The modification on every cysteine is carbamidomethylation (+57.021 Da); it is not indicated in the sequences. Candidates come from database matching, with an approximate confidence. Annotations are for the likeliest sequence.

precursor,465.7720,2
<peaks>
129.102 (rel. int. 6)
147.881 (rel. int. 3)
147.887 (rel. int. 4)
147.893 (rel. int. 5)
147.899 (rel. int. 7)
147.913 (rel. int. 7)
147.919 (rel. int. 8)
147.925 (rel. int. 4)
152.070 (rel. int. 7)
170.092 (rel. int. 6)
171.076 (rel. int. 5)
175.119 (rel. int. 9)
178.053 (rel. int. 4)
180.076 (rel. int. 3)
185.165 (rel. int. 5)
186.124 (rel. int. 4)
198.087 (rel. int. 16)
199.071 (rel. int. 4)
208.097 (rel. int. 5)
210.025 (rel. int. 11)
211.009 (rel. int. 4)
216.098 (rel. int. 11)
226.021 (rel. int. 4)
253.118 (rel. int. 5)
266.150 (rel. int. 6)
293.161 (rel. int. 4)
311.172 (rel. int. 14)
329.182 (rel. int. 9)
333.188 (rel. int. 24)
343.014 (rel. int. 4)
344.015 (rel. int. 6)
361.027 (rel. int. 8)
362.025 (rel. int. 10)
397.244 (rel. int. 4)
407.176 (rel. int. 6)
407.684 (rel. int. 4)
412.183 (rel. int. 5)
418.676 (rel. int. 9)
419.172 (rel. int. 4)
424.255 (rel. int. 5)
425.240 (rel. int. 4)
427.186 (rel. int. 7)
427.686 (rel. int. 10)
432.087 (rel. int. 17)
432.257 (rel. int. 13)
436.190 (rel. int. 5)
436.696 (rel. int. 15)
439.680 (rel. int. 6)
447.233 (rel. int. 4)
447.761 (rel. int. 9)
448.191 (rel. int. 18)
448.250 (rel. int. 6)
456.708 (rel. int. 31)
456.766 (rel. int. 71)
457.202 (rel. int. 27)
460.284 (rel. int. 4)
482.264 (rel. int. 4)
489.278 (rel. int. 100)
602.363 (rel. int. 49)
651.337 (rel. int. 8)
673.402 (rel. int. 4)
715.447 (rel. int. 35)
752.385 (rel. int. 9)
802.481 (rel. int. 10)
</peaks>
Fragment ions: 175.119 -> y1 +R, 333.188 -> y3 +SA, 432.257 -> y4 +V, 489.278 -> y5 +G, 602.363 -> y6 +L, 715.447 -> y7 +L, 802.481 -> y8 +S, 216.098 -> b2 +QS, 329.182 -> b3 +L, 198.087 -> b2-H2O, 199.071 -> b2-NH3, 311.172 -> b3-H2O, 424.255 -> b4-H2O, 425.240 -> b4-NH3, 482.264 -> b5-NH3, 456.766 -> prec-H2O^2+
Top candidate: QSLLGVSAR
Estimated probability: 99%
PTMs: none; Chemical formula: C39H71N13O13; Calculated mass: 929.5294 Da; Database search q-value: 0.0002; Order taken from the database: S7-A8

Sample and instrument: The sample analysed here came from Dehalococcoides mccartyi CBDB1. Experimental condition: strain: CBDB1; material: cells; medium: carbonate-buffered synthetic medium with acetate, hydrogen and 1,2,3-trichlorobenzene. Enzyme used for proteolysis: trypsin.